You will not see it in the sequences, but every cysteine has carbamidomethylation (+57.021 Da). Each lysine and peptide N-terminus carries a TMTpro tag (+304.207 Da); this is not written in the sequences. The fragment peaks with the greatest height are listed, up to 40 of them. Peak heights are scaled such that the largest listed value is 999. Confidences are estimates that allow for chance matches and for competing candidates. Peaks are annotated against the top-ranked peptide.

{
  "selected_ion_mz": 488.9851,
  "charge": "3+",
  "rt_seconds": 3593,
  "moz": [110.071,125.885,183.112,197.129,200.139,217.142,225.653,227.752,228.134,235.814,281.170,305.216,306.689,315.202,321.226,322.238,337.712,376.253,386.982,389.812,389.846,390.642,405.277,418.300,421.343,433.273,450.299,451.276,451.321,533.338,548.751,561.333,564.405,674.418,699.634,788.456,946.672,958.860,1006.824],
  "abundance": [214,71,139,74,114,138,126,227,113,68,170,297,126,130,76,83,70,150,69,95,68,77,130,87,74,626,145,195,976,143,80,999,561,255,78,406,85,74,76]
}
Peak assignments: y1 at 451.321, y2 at 564.405, b1 at 433.273, b2 at 561.333, b3 at 674.418, b4 at 788.456, a1 at 405.277, a2 at 533.338, internal-LN-CO at 200.139, internal-LN at 228.134, whole tag at 305.216
Proposed sequence: QQLNLLK
P(correct): 0.99
PTMs: only the fixed ones
Elemental formula: C54[13C]14H119N13[15N]4O17
Calculated mass: 1463.9321 Da
Mass error: +0.9 ppm
Cleavages seen: 6 of 6
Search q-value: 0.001
From protein: Dual E2 ubiquitin-conjugating enzyme/E3 ubiquitin-protein ligase BIRC6 (BIRC6, Q9NR09)
Position in protein: 2240-2246
Organism: Homo sapiens
Neutral mass: 1463.933 Da
Order not shown by the fragments: none

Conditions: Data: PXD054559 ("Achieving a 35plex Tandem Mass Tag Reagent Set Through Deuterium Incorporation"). The origin of the sample is Homo sapiens. Conditions of this sample: material: cells. The peptides come from proteins digested with trypsin. Fragmentation type: HCD.